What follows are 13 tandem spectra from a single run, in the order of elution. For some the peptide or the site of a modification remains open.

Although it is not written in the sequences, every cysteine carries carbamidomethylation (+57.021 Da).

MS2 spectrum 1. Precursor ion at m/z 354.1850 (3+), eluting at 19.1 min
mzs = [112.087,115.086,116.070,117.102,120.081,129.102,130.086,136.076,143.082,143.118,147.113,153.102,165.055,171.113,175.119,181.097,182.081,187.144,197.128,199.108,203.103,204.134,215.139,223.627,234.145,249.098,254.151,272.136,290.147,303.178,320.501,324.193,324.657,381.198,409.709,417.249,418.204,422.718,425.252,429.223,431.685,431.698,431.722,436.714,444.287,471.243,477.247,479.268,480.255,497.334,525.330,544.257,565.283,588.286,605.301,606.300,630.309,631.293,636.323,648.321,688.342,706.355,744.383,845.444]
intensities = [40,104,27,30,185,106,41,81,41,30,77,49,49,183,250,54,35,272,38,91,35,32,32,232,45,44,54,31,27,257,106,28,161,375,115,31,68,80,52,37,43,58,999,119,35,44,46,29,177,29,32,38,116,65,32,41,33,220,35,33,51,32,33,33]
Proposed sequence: TPTISDRN[+0.9840]R - high, 99%
Molecular formula: C42H73N15O17 | Matched intensity: 51% | Observed mass: 1059.533 Da | Order taken from the database: S5-D6
Fragment annotation: immonium R-NH3 112.09, a(2)+ 171.11, y(1)+ 175.12, b(2)-H2O+ 181.10, internal-TI-CO 187.14, internal-TI-H2O 197.13, b(2)+ 199.11, internal-TI 215.14, y(3)++ 223.63, y(4)-H2O++ 272.14, y(2)+ 290.15, y(8)+++ 320.50, y(5)++ 324.66, y(6)++ 381.20, y(7)-H2O++ 422.72, y(3)-NH3+ 429.22, y(7)++ 431.72, y(8)-H2O++ 471.24

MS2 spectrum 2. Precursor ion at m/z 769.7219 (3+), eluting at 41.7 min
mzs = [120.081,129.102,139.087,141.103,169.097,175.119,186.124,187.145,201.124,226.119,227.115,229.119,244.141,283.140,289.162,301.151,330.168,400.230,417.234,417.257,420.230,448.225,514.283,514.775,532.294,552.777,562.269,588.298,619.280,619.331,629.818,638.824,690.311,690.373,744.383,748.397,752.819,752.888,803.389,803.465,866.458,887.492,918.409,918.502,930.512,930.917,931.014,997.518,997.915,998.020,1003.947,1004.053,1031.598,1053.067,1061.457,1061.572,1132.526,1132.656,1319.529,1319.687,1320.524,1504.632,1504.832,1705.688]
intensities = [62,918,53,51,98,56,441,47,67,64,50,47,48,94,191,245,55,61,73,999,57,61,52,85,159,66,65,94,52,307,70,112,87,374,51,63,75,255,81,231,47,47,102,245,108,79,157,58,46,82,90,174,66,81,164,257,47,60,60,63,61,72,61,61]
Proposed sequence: GKDFSGRPQMATLDIASN[+0.9840]NRK - fairly high, 90%
Molecular formula: C96H159N31O33S | Matched intensity: 46% | Observed mass: 2306.144 Da | Order taken from the database: G1-K2, S5-M10, L13-A16, N19-K21
Fragment annotation: immonium F 120.08, y(1)-H2O+ 129.10, b(2)-NH3+ 169.10, b(2)+ 186.12, b(3)-H2O+ 283.14, b(3)+ 301.15, internal-TLD 330.17, y(3)-NH3+ 400.23, y(3)+ 417.26, a(4)+ 420.23, b(4)+ 448.23, y(4)+ 532.29, b(10)++ 552.78, b(11)++ 588.30, y(5)+ 619.33, b(12)-H2O++ 629.82, b(12)++ 638.82

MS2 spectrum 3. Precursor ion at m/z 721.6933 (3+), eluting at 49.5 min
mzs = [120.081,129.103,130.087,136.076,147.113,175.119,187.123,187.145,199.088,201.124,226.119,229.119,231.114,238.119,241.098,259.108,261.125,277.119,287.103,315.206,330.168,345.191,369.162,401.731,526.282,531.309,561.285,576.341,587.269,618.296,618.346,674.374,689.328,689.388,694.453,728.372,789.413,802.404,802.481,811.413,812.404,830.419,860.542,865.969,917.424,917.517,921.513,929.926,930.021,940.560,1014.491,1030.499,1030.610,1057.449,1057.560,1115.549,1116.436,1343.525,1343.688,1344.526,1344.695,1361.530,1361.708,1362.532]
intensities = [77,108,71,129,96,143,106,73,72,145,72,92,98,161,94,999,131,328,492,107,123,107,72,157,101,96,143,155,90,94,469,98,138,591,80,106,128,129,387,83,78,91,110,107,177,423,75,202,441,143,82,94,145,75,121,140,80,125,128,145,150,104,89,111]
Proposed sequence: [+42.0106]-DFSGRPQMATLDIASNNRK - low, 60%; alternatively other - low, 40%
Observed mass: 2162.058 Da
Fragment annotation: immonium F 120.08, y(1)-H2O+ 129.10, y(1)-NH3+ 130.09, y(1)+ 147.11, a(2)+ 277.12, b(2)-H2O+ 287.10, y(6)++ 345.19, y(7)++ 401.73, y(4)+ 531.31

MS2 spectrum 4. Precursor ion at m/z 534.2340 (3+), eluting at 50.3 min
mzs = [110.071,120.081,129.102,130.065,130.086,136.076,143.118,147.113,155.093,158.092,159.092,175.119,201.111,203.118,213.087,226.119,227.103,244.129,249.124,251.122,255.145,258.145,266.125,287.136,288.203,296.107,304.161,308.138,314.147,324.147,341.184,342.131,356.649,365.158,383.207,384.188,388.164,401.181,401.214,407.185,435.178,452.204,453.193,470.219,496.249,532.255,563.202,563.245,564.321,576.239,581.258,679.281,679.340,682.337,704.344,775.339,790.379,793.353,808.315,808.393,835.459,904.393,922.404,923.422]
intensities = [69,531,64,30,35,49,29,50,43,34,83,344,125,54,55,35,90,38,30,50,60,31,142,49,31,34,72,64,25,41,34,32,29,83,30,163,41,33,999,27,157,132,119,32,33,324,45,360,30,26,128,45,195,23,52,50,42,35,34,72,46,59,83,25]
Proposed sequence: EWHQPDQ[+0.9840]FMPER - low, 50%; alternatively EWHQ[+0.9840]PDQFMPER - low, 45%
The fragments leave the site open.
Observed mass: 1599.680 Da
Fragment annotation (first sequence): immonium H 110.07, immonium F 120.08, y(1)-NH3+ 158.09, immonium W 159.09, y(1)+ 175.12, y(3)++ 201.11, internal-PD 213.09, internal-QP 226.12, internal-PE 227.10, internal-HQ 266.13, y(2)-NH3+ 287.14, y(2)+ 304.16, internal-WH 324.15, internal-PDQ[+0.9840] 342.13, y(3)-H2O+ 383.21, y(3)-NH3+ 384.19, b(6)-H2O++ 388.16, y(3)+ 401.21, b(3)-H2O+ 435.18, internal-WHQ 452.20, b(3)+ 453.19, y(4)+ 532.26

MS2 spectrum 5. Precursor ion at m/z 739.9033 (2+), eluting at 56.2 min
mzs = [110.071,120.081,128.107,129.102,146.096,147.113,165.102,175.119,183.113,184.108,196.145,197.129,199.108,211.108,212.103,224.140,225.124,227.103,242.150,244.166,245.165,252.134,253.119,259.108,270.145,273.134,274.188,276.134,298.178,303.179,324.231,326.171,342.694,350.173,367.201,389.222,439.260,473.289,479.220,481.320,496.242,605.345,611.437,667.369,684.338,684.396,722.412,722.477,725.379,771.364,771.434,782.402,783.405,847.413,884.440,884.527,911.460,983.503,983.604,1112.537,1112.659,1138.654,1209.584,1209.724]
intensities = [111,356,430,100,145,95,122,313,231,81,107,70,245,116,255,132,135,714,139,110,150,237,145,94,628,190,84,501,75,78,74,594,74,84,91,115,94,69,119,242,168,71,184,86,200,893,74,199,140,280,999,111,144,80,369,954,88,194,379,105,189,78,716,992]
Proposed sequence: [+42.0106]-LNPEVLSPNAVQR - high, 99%
Molecular formula: C64H107N19O21 | Matched intensity: 17% | Observed mass: 1477.792 Da | Order taken from the database: L1-N2, V5-S7, P8-N9, A10-V11
Fragment annotation: a(1)+ 128.11, y(1)+ 175.12, a(2)+ 242.15, b(2)-H2O+ 252.13, b(2)-NH3+ 253.12, b(2)+ 270.15, y(2)+ 303.18, y(6)++ 342.69, b(3)-NH3+ 350.17, b(3)+ 367.20, y(4)+ 473.29, b(4)-NH3+ 479.22, b(4)+ 496.24, y(11)++ 605.35

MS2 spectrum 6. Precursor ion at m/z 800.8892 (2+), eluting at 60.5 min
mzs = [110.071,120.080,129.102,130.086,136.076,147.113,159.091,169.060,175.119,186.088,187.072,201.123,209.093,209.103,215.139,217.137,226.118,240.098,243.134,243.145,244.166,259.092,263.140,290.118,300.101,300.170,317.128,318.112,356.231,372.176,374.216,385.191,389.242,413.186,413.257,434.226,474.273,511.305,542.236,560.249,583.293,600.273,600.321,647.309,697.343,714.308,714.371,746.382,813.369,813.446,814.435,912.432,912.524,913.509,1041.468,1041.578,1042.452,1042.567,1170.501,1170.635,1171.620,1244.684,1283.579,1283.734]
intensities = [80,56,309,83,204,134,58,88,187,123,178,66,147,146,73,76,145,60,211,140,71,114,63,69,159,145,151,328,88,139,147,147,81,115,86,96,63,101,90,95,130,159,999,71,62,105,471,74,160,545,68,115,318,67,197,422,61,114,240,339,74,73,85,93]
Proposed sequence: Q[+0.9840]GMLEEVVNPEAQR - medium, 65%; alternatively QGMLEEVVN[+0.9840]PEAQR - very low, 20%; alternatively other - very low, 15%
The fragments leave the site open.
Observed mass: 1599.764 Da
Fragment annotation (first sequence): b(2)-H2O+ 169.06, y(1)+ 175.12, b(2)+ 187.07, a(3)+ 290.12, b(3)-H2O+ 300.10, b(3)+ 318.11, internal-LEE 372.18, y(3)+ 374.22, b(4)-H2O+ 413.19, b(5)-H2O+ 542.24

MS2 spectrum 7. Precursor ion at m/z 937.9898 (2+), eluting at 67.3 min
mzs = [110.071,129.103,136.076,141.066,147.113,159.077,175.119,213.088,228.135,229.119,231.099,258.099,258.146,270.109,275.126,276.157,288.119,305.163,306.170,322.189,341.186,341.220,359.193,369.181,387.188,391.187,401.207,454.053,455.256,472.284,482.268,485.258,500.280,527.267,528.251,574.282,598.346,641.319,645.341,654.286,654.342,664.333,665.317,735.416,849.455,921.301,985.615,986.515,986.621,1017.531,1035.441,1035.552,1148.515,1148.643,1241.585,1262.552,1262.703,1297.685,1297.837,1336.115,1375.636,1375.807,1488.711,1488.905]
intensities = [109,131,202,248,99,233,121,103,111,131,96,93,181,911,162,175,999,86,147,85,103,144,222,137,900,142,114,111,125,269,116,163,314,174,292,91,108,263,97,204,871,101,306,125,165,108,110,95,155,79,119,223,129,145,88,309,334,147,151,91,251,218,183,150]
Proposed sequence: GTEVIINLWALHHN[+0.9840]EK - fairly high, 95%
Molecular formula: C85H131N23O25 | Matched intensity: 41% | Observed mass: 1873.965 Da | Order taken from the database: G1-T2, I6-H12
Fragment annotation: immonium H 110.07, y(1)-H2O+ 129.10, b(2)-H2O+ 141.07, y(1)+ 147.11, b(2)+ 159.08, y(2)-H2O+ 258.15, b(3)-H2O+ 270.11, y(2)+ 276.16, b(3)+ 288.12, internal-ALH 322.19, internal-IIN 341.22, a(4)+ 359.19, b(4)-H2O+ 369.18, b(4)+ 387.19, y(3)+ 391.19, b(5)-H2O+ 482.27, b(5)+ 500.28, y(4)+ 528.25

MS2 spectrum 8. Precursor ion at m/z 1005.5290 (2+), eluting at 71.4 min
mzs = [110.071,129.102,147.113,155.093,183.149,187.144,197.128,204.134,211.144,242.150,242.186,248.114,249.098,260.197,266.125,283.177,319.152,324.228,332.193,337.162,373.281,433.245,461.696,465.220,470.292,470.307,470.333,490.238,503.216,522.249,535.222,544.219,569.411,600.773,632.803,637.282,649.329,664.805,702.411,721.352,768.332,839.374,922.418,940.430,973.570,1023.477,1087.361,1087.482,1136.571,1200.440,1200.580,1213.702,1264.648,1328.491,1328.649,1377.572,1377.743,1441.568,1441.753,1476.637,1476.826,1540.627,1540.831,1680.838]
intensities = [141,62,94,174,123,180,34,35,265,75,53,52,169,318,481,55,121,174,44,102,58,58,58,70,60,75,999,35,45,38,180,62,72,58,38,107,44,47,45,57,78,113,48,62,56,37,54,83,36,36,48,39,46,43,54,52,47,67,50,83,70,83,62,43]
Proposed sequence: HQAQGDMATM[+15.9949]LQLVPLLK - medium, 65%; alternatively HQAQGDM[+15.9949]ATMLQLVPLLK - very low, 35%
The fragments leave the site open.
Observed mass: 2009.043 Da
Fragment annotation (first sequence): immonium H 110.07, y(1)-H2O+ 129.10, y(1)+ 147.11, internal-PL-CO 183.15, internal-VP 197.13, internal-PL 211.14, internal-LQ 242.15, y(2)-H2O+ 242.19, b(2)-H2O+ 248.11, b(2)-NH3+ 249.10, y(2)+ 260.20, b(2)+ 266.13, b(3)-H2O+ 319.15, internal-PLL 324.23, b(3)+ 337.16, y(3)+ 373.28, b(9)-H2O++ 461.70, b(4)+ 465.22, y(4)+ 470.33, b(10)++ 544.22

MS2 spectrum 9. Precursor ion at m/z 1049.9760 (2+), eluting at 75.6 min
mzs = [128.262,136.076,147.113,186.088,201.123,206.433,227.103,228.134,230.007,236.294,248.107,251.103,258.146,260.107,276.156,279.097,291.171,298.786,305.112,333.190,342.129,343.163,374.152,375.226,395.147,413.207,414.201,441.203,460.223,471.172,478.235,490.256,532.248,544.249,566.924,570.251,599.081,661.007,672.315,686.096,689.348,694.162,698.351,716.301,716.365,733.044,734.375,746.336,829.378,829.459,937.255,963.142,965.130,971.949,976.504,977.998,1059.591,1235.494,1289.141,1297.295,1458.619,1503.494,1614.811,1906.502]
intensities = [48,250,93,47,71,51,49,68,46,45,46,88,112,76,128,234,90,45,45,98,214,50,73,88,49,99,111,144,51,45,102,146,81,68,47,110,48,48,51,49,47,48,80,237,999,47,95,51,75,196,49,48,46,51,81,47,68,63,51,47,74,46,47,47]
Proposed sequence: YDLGGAGM[+15.9949]VCVMLPEDVEK - low, 55%; alternatively YDLGGAGMVCVM[+15.9949]LPEDVEK - very low, 35%
The fragments leave the site open.
Observed mass: 2097.937 Da
Fragment annotation (first sequence): immonium Y 136.08, y(1)+ 147.11, a(2)+ 251.10, y(2)-H2O+ 258.15, y(2)+ 276.16, b(2)+ 279.10, y(3)+ 375.23, y(4)+ 490.26

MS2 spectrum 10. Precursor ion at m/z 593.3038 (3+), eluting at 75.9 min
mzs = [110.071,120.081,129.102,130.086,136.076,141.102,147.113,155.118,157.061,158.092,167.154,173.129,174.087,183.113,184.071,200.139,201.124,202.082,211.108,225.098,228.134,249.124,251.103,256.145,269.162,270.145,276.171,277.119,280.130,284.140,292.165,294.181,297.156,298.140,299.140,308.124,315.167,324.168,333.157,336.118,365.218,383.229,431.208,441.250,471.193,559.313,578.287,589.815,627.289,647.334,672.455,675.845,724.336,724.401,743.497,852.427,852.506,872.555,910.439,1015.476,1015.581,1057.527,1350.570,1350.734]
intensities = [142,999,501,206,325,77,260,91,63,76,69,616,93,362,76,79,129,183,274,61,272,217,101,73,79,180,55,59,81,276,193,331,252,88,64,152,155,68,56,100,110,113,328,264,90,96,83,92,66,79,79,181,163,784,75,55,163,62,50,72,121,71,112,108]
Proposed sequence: LNSIGN[+0.9840]YYKPWFFK - fairly high, 90%
Molecular formula: C89H120N18O21 | Matched intensity: 41% | Observed mass: 1776.890 Da | Order taken from the database: L1-N2, I4-W11
Fragment annotation: immonium F 120.08, y(1)-H2O+ 129.10, y(1)-NH3+ 130.09, immonium Y 136.08, y(1)+ 147.11, a(2)+ 200.14, b(2)-NH3+ 211.11, b(2)+ 228.13, y(2)-H2O+ 276.17, y(2)+ 294.18, b(3)-H2O+ 297.16, b(3)-NH3+ 298.14, b(3)+ 315.17, internal-GN[+0.9840]Y 336.12, internal-PWF 431.21, y(3)+ 441.25

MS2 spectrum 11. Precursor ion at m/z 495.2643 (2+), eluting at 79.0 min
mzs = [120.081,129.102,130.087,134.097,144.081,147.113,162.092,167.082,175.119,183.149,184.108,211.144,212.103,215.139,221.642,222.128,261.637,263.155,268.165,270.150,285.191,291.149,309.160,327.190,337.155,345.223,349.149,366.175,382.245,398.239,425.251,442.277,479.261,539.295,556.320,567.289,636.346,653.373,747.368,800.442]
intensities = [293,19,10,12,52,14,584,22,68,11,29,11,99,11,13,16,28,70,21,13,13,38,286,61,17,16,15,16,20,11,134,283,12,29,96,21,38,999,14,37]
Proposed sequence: [+42.0106]-FFPNPGLR - high, 99%
Molecular formula: C48H68N12O11 | Matched intensity: 89% | Observed mass: 988.514 Da | Order taken from the database: G6-L7
Fragment annotation: immonium F 120.08, a(1)+ 162.09, y(1)+ 175.12, internal-PN-CO 184.11, internal-PN 212.10, y(4)++ 221.64, internal-PGL 268.17, y(5)-NH3++ 270.15, a(2)+ 309.16, y(6)++ 327.19, b(2)+ 337.16, y(3)+ 345.22, internal-PNPG 366.18, y(4)-NH3+ 425.25, y(4)+ 442.28, internal-PNPGL 479.26, y(5)-NH3+ 539.30, y(5)+ 556.32, y(6)-NH3+ 636.35, y(6)+ 653.37, y(7)+ 800.44

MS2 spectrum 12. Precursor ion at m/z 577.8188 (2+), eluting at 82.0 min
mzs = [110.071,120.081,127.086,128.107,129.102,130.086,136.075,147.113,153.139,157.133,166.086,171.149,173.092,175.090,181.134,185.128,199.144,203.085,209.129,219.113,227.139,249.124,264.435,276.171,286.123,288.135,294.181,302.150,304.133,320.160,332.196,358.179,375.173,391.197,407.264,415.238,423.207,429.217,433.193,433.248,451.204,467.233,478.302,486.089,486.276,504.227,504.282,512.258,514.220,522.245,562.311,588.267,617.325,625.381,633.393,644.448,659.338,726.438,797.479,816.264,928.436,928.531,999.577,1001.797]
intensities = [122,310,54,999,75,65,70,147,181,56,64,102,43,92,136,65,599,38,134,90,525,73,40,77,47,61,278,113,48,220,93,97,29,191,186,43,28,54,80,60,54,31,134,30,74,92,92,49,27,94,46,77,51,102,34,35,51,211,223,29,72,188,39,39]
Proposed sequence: [+42.0106]-LAMATFALFK - high, 99%
Molecular formula: C56H87N11O13S | Matched intensity: 65% | Observed mass: 1153.623 Da | Order taken from the database: L1-A2, T5-F6
Fragment annotation: immonium F 120.08, a(1)+ 128.11, y(1)-H2O+ 129.10, y(1)-NH3+ 130.09, y(1)+ 147.11, internal-AL-CO 157.13, internal-AT 173.09, internal-AM-CO 175.09, internal-AL 185.13, a(2)+ 199.14, internal-AM 203.09, b(2)-H2O+ 209.13, internal-FA 219.11, b(2)+ 227.14, internal-TF 249.12, y(2)-H2O+ 276.17, internal-MAT-H2O 286.12, y(2)+ 294.18, internal-ATF-H2O 302.15, internal-MAT 304.13, internal-ATF 320.16, internal-FAL 332.20, b(3)+ 358.18, internal-ATFA 391.20, y(3)+ 407.26, b(4)+ 429.22, internal-TFAL 433.25, internal-MATF 451.20, y(4)+ 478.30, b(5)-H2O+ 512.26

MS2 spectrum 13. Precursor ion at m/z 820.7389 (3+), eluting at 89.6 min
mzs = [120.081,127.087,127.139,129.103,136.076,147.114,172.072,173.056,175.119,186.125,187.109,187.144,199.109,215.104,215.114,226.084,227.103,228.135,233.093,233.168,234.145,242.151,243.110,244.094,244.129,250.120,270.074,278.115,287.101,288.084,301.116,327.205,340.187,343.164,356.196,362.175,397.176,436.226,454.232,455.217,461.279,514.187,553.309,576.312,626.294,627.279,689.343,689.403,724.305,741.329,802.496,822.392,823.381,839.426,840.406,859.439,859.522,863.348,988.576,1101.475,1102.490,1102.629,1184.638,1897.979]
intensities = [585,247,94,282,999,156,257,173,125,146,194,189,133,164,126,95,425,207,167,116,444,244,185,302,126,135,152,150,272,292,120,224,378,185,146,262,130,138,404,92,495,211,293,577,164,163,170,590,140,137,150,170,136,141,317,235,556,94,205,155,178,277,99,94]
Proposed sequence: N[+0.9840]GDPELNVIQNYNEGIIDNLSK - medium, 70%; alternatively NGDPELNVIQNYNEGIIDNLSK with an M+1 precursor - very low, 5%; alternatively other - very low, 25%
Observed mass: 2459.195 Da
Fragment annotation (first sequence): y(1)-H2O+ 129.10, immonium Y 136.08, y(1)+ 147.11, b(2)+ 173.06, y(2)+ 234.15, b(3)-H2O+ 270.07, b(3)+ 288.08, y(4)+ 461.28, b(5)+ 514.19, y(5)+ 576.31

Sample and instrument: The sample under study is from Homo sapiens. Recorded for this sample: clinical group: histologically normal; time: adult; material: adrenal gland; extract: SDS-PAGE gel protein fractionation; method: gel fractionation, LTQ Orbitrap Elite; fraction: 14. Peptides were generated by digestion with trypsin. Fragmentation type: HCD.